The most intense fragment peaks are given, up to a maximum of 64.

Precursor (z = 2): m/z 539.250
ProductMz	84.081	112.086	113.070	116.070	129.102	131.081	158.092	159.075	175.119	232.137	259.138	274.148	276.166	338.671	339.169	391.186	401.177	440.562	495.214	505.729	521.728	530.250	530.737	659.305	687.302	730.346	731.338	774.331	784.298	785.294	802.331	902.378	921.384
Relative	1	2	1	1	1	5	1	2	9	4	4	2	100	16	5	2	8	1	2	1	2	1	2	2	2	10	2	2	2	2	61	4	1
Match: ASGADERDTR (0.80)
Neutral mass: 1076.485 Da
Annotation: y1 = 175.119; y2 = 276.166; y3 = 391.186; y5 2+ = 338.671; b2 = 159.075; b7 = 687.302; b8 = 802.331; y1-NH3 = 158.092; y2-NH3 = 259.138; y5-NH3 = 659.305; y6-NH3 = 774.331; y9-NH3 2+ = 495.214; b8-NH3 = 785.294; a2 = 131.081; parent-H2O 2+ = 530.250; parent-NH3 2+ = 530.737; internal DER = 401.177; Imm-R-NH3 = 112.086

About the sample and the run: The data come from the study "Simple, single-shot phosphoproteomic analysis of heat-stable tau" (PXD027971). Species listed for the study: Macaca mulatta and Rattus norvegicus. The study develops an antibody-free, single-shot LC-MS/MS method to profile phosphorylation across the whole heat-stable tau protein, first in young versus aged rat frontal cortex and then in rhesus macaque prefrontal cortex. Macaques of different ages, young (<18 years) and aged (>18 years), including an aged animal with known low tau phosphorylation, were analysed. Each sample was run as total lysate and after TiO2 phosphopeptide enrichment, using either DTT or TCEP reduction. Recorded for this sample: material: dorsolateral prefrontal cortex; time: 25.3 years of age; age group: aged; extract: heat-stable fraction, total lysate (unenriched). Proteins were subjected to digestion with trypsin. The spectra were recorded on Q Exactive.